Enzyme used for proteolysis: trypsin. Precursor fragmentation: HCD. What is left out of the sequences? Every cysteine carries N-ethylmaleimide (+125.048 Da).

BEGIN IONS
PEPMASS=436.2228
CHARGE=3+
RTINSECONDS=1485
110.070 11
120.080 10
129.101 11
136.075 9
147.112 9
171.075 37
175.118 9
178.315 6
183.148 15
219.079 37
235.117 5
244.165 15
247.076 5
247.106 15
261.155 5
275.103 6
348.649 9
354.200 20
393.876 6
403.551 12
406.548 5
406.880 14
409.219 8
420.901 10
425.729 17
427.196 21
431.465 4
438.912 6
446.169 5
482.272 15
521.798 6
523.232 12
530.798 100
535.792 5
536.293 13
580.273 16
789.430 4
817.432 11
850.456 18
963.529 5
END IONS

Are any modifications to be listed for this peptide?
None.

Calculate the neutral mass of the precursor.
It comes to 1305.647 Da, via (m/z − 1.00728) × 3.

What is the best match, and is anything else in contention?
* DMPLSHRPEPK (prob. 99%)

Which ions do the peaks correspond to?
147.112 is y1+, 244.165 is y2+, 850.456 is y7+, 425.729 is y7++, 963.529 is y8+, 482.272 is y8++, 530.798 is y9++, 354.200 is y9+++, 247.076 is b2+, 129.101 is y1-H2O+, 521.798 is y9-H2O++, 219.079 is a2+, 110.070 is Imm-H